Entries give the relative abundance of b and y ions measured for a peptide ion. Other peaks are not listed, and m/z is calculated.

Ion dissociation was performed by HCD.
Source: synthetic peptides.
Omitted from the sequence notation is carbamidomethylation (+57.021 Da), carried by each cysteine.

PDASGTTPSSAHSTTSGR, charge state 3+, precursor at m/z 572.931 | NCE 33
175.1190 ... 3 y1
213.0870 ... 73 b2
232.1404 ... 2 y2
284.1241 ... 36 b3
319.1725 ... 4 y3
371.1561 ... 11 b4
373.1830 ... 18 y7++
408.7016 ... 2 y8++
420.2201 ... 8 y4
428.1776 ... 2 b5
452.2176 ... 8 y9++
495.7336 ... 8 y10++
521.2678 ... 16 y5
529.2253 ... 3 b6
544.2599 ... 100 y11++
555.2465 ... 6 b12++
594.7838 ... 36 y12++
598.7626 ... 1 b13++
608.2998 ... 47 y6
630.2729 ... 6 b7
645.3077 ... 10 y13++
673.8184 ... 34 y14++
699.8102 ... 4 b15++
717.3344 ... 39 y15++
745.3588 ... 26 y7
752.8530 ... 37 y16++
810.3665 ... 34 y17++
816.3959 ... 11 y8
903.4279 ... 11 y9
972.4269 ... 4 b11
990.4599 ... 10 y10
1087.5127 ... 64 y11
1188.5603 ... 7 y12
1346.6295 ... 2 y14

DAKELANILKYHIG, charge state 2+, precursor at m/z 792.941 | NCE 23
187.0713 ... 7 b2
189.1234 ... 8 y2
315.1663 ... 5 b3
326.1823 ... 17 y3
444.2089 ... 12 b4
489.2456 ... 18 y4
557.2930 ... 18 b5
617.3406 ... 18 y5
628.3301 ... 8 b6
698.8828 ... 66 b12++
699.9088 ... 30 y12++
730.4246 ... 10 y6
735.4274 ... 21 y13++
742.3730 ... 9 b7
755.4248 ... 100 b13++
855.4570 ... 7 b8
957.5516 ... 10 y8
1028.5887 ... 12 y9

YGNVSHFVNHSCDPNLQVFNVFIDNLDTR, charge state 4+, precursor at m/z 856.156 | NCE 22
175.1190 ... 5 y1
276.1666 ... 8 y2
391.1936 ... 11 y3
423.7194 ... 4 y7++
497.2536 ... 20 y8++
504.2776 ... 4 y4
546.7878 ... 3 y9++
576.9109 ... 4 b15+++
603.8093 ... 6 y10++
614.6057 ... 11 b16+++
618.3206 ... 11 y5
657.2919 ... 19 b17+++
658.2944 ... 4 b6
677.3435 ... 7 y11++
690.3146 ... 32 b18+++
726.8777 ... 2 y12++
733.3475 ... 50 y6
739.3375 ... 11 b19+++
759.3149 ... 5 b13++
777.3517 ... 16 b20+++
790.9070 ... 2 y13++
805.3628 ... 6 b7
810.3746 ... 100 b21+++
846.4316 ... 57 y7
847.4490 ... 27 y14++
859.3973 ... 5 b22+++
864.8628 ... 18 b15++
897.0920 ... 2 b23+++
921.4048 ... 13 b16++
985.4341 ... 38 b17++
993.5000 ... 93 y8
1011.1434 ... 3 b26+++
1034.9684 ... 37 b18++
1092.5684 ... 11 y9
1108.5026 ... 11 b19++
1165.5240 ... 19 b20++
1206.6113 ... 16 y10
1215.0582 ... 14 b21++
1288.5924 ... 6 b22++
1353.6797 ... 5 y11
1452.7482 ... 2 y12

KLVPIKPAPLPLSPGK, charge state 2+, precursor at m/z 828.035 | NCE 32
147.1128 ... 12 y1
204.1343 ... 13 y2
242.1863 ... 11 b2
301.1870 ... 99 y3
341.2547 ... 58 b3
388.2191 ... 28 y4
438.3075 ... 5 b4
551.3915 ... 12 b5
552.8424 ... 14 y11++
598.3559 ... 39 y6
657.9108 ... 34 y13++
677.9447 ... 3 b13++
679.4865 ... 16 b6
707.4450 ... 17 y14++
808.4927 ... 19 y8
847.5764 ... 5 b8
879.5298 ... 4 y9
976.5826 ... 96 y10
1057.7133 ... 21 b10
1104.6776 ... 21 y11
1217.7616 ... 5 y12
1267.8501 ... 11 b12
1314.8143 ... 100 y13
1354.8821 ... 30 b13
1413.8828 ... 4 y14

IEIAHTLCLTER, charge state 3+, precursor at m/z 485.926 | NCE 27
175.1190 ... 4 y1
203.1082 ... 1 y3++
243.1339 ... 38 b2
259.6503 ... 1 y4++
282.6606 ... 1 b5++
304.1616 ... 2 y2
333.1845 ... 3 b6++
339.6656 ... 2 y5++
356.2180 ... 1 b3
389.7265 ... 1 b7++
396.2076 ... 1 y6++
405.2092 ... 11 y3
427.2551 ... 1 b4
446.7315 ... 1 y7++
469.7419 ... 1 b8++
515.2609 ... 43 y8++
518.2933 ... 11 y4
550.7795 ... 27 y9++
564.3140 ... 1 b5
576.8077 ... 1 b10++
607.3215 ... 100 y10++
641.3290 ... 1 b11++
665.3617 ... 3 b6
671.8428 ... 90 y11++
678.3239 ... 20 y5
778.4457 ... 1 b7
791.4080 ... 11 y6
892.4557 ... 18 y7
938.4764 ... 2 b8
1029.5146 ... 3 y8
1100.5518 ... 2 y9